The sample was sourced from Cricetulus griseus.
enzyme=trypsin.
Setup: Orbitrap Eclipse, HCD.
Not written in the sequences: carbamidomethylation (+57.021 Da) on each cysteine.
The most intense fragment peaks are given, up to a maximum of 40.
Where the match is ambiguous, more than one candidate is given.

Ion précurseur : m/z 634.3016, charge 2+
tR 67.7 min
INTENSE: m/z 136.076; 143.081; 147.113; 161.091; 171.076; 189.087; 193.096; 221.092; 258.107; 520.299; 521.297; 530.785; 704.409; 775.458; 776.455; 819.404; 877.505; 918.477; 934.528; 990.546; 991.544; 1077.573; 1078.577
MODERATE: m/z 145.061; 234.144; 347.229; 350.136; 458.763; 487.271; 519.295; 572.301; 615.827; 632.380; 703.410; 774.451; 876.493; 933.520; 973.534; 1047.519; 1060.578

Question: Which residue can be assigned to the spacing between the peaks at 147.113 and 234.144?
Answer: Observed difference: 87.031. Matching residue: serine (S). Residue mass: 87.032.

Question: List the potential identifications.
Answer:
1. GYEVDEDIISK - 0.99

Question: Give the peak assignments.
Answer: 193.096 -> a2, 136.076 -> imm. Y, 221.092 -> b2, 819.404 -> y7, 918.477 -> y8, 147.113 -> y1, 350.136 -> b3, 1047.519 -> y9, 234.144 -> y2, 347.229 -> y3

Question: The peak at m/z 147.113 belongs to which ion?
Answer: The peak at m/z 147.113 comes from y1, that is, the last residue (K), charge 1+.

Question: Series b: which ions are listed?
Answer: b2 and b3.

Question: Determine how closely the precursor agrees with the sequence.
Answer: Compared with the calculated m/z (634.3063), the error amounts to -7.3 ppm.